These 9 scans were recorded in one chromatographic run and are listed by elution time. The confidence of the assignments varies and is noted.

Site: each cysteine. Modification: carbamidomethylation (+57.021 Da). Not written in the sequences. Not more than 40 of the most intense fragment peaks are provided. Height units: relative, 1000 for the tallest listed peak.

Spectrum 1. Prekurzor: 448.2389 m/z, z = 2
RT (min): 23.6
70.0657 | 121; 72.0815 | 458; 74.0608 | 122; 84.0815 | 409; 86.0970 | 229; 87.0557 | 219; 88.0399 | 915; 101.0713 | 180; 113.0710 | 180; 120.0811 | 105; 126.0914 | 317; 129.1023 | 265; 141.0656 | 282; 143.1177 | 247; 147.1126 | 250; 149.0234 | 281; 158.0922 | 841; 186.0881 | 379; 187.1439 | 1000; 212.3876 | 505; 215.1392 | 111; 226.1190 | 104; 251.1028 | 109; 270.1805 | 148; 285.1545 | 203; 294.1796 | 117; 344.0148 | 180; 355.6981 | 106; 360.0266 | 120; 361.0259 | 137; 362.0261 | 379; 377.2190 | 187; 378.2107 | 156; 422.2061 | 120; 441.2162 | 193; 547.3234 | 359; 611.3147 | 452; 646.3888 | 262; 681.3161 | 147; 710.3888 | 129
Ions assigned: Imm-V at 72.0815; Imm-K-NH3 at 84.0815; a(1) at 87.0557; Imm-F at 120.0811; Imm-K(ac)-NH3 at 126.0914; y(1)-H2O at 129.1023; Imm-K(ac) at 143.1177; y(1) at 147.1126; a(2) at 158.0922; b(2) at 186.0881; b(3) at 285.1545; y(2) at 294.1796; y(5)(2+) at 355.6981; y(3)-CH4SO at 377.2190; y(3) at 441.2162; y(4)-CH4SO at 547.3234; y(4) at 611.3147; y(5)-CH4SO at 646.3888; y(5) at 710.3888
Top hit: NAVK[+42.0106]M[+15.9949]FK (near certain)
Molecular formula: C40H66N10O11S

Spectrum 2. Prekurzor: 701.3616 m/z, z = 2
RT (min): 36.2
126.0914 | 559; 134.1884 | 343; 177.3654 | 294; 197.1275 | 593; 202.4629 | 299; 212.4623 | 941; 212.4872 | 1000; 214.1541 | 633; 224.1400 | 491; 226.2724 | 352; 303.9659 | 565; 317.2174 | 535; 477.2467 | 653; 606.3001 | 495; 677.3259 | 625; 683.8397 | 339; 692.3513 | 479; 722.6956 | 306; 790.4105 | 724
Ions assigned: Imm-K(ac)-NH3 at 126.0914; a(2) at 214.1541; b(2)-H2O at 224.1400; y(2) at 317.2174; y(3) at 477.2467; y(5) at 677.3259; p-H2O(2+) at 692.3513; y(6) at 790.4105
Top hit: QLQNQLAECK[+42.0106]K (likely) or QLQNQLAECKK[+42.0106] (long shot)

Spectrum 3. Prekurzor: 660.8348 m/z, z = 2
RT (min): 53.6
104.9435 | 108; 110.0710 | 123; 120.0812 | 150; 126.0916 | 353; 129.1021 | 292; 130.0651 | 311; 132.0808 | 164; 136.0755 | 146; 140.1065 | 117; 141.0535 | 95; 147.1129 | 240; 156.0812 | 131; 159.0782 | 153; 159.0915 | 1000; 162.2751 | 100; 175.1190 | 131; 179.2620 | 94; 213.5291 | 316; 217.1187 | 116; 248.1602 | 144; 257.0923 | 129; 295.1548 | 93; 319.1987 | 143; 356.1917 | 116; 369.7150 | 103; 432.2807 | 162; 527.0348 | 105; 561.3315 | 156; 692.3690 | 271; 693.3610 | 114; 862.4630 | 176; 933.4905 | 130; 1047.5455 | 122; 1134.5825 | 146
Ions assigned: Imm-K(ac)-NH3 at 126.0916; y(1)-H2O at 129.1021; y(1) at 147.1129; Imm-W at 159.0915; y(2) at 248.1602; y(3) at 319.1987; int(NAK[+42.0106]) at 356.1917; y(4) at 432.2807; y(5) at 561.3315; y(6) at 692.3690; y(7) at 862.4630; y(8) at 933.4905; y(9) at 1047.5455; y(10) at 1134.5825
Top hit: WSNAK[+42.0106]MEIATK (near certain)
Molecular formula: C58H93N15O18S

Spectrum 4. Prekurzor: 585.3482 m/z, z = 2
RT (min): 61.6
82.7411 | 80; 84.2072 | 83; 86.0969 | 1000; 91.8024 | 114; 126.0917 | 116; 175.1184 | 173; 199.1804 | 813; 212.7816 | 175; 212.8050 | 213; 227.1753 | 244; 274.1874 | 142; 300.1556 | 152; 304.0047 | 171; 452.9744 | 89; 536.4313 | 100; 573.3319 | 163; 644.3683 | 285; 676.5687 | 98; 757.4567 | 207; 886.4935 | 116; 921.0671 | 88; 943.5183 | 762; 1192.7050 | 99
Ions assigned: Imm-L/I at 86.0969; Imm-K(ac)-NH3 at 126.0917; y(1) at 175.1184; a(2) at 199.1804; b(2) at 227.1753; y(2) at 274.1874; int(K[+42.0106]E) at 300.1556; y(4) at 573.3319; y(5) at 644.3683; y(6) at 757.4567; y(7) at 886.4935; y(8) at 943.5183
Top hit: LIGELAK[+42.0106]EVR (near certain)
Molecular formula: C52H92N14O16

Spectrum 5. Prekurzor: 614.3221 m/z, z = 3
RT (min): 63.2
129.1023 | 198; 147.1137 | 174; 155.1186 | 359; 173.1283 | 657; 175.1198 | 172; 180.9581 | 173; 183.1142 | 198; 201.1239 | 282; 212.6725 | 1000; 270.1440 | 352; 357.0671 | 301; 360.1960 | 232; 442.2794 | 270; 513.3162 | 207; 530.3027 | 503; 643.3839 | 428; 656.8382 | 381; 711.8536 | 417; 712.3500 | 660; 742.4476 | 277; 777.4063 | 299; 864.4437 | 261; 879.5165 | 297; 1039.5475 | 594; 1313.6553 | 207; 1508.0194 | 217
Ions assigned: a(2) at 173.1283; y(1) at 175.1198; b(2)-H2O at 183.1142; b(2) at 201.1239; b(3)-H2O at 270.1440; y(3) at 360.1960; y(4) at 530.3027; y(5) at 643.3839; y(10)(2+) at 656.8382; y(11)-NH3(2+) at 712.3500; y(6) at 742.4476; y(12)(2+) at 777.4063; y(14)(2+) at 864.4437; y(7) at 879.5165; y(8) at 1039.5475
Top hit: LSSIQCICHVIK[+42.0106]QGR (near certain)
Molecular formula: C77H133N25O23S2

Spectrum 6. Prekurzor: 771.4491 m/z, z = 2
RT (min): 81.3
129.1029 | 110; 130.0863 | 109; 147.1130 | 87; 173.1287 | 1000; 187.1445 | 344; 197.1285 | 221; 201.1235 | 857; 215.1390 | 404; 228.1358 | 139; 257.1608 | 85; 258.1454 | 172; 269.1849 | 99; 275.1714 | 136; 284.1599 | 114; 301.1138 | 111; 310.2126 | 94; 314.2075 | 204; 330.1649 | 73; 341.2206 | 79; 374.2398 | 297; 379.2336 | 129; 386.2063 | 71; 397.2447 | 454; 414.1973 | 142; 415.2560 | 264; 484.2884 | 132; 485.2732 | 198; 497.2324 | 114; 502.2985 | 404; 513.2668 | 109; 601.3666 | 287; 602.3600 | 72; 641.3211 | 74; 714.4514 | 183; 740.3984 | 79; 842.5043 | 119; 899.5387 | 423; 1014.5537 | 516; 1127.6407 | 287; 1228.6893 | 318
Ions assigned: y(1)-H2O at 129.1029; y(1)-NH3 at 130.0863; y(1) at 147.1130; a(2) at 173.1287; int(IT-CO) at 187.1445; int(IT-H2O) at 197.1285; b(2) at 201.1235; int(IT) at 215.1390; int(VQ) at 228.1358; y(2)-H2O at 257.1608; y(2)-NH3 at 258.1454; y(2) at 275.1714; int(DGGA) at 301.1138; b(3) at 314.2075; int(TLD) at 330.1649; int(LVQ) at 341.2206; y(3) at 374.2398; b(4)-H2O at 397.2447; b(4) at 415.2560; y(4)-H2O at 484.2884; y(4)-NH3 at 485.2732; y(4) at 502.2985; y(5) at 601.3666; y(6) at 714.4514; y(8) at 842.5043; y(9) at 899.5387; y(10) at 1014.5537; y(11) at 1127.6407; y(12) at 1228.6893
Top hit: SIITLDGGALVQVQK (near certain)
Molecular formula: C68H120N18O22

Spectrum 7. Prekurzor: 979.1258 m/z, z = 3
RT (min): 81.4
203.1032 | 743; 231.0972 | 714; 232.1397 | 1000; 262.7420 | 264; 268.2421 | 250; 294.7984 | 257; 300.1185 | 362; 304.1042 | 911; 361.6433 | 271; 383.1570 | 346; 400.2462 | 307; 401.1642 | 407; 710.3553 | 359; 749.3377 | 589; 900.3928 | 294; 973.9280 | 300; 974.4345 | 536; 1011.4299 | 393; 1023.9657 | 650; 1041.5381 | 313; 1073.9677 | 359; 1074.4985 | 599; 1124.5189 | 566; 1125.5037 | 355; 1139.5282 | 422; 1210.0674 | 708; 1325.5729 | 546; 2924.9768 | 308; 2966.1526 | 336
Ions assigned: a(2) at 203.1032; b(2) at 231.0972; y(2) at 232.1397; b(3)-H2O at 300.1185; b(4)-H2O at 401.1642; y(7) at 749.3377; y(16)(2+) at 900.3928; y(17)(2+) at 973.9280; y(17)(2+) M+1 at 974.4345; y(9) at 1011.4299; y(19)(2+) at 1073.9677; y(20)(2+) at 1124.5189; y(10) at 1139.5282; y(12) at 1325.5729
Top hit: TESTVK[+42.0106]TTVFSCNLGEKFDETTADGR (very likely)
Molecular formula: C123H195N33O48S

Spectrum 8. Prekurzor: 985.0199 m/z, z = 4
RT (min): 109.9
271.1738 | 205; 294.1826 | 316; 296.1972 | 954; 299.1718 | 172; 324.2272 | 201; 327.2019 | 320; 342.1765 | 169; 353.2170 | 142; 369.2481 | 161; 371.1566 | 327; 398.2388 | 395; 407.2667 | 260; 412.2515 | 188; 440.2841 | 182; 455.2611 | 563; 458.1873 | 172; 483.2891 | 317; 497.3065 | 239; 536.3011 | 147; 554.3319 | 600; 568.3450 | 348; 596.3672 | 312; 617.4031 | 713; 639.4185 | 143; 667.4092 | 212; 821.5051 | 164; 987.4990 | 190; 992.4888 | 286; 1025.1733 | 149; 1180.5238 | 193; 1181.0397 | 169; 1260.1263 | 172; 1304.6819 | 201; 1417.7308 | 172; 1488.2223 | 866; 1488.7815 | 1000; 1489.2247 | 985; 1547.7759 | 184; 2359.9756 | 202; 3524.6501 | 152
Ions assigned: y(2) at 294.1826; int(VPV) at 296.1972; int(AAGV) at 299.1718; int(PII) at 324.2272; int(AIAA) at 327.2019; int(GVPV) at 353.2170; b(4) at 369.2481; int(PGTD) at 371.1566; y(3) at 407.2667; b(5) at 440.2841; int(PGTDS) at 458.1873; b(7) at 568.3450; y(5) at 617.4031; a(8) at 639.4185; b(8) at 667.4092; y(7) at 821.5051; y(27)(3+) at 992.4888; y(12) at 1417.7308; y(27)(2+) at 1488.2223
Top hit: AIAIAAGVPVVPGTDSPISSLHEAHEFSNTFGFPIIFK (very likely)
Molecular formula: C184H278N44O52

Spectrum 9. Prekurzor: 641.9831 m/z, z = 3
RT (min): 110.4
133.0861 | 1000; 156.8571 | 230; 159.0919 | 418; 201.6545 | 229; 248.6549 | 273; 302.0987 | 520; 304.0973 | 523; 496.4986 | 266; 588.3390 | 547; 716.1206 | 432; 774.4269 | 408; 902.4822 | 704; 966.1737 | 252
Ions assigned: Imm-W at 159.0919; b(3) at 302.0987; y(5) at 588.3390; y(6) at 774.4269; y(8) at 902.4822
Top hit: DEGANAFFK[+42.0106]GAWSNVLR (very likely)
Molecular formula: C87H126N24O26

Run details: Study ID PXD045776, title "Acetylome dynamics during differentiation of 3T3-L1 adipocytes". The biological material was derived from Mus musculus. The study follows how protein lysine acetylation changes during differentiation of mouse 3T3-L1 preadipocytes into mature adipocytes. Cells were sampled at the start of differentiation (day 0), an intermediate stage (day 5) and a terminal stage (day 10) in triplicate, and acetylated peptides were enriched and quantified label-free. Experimental condition: strain: 3T3-L1; material: differentiating adipocyte cells; extract: acetyl-lysine peptide immunoaffinity enrichment. Digestion was done with trypsin. Analysis was carried out on Q Exactive HF.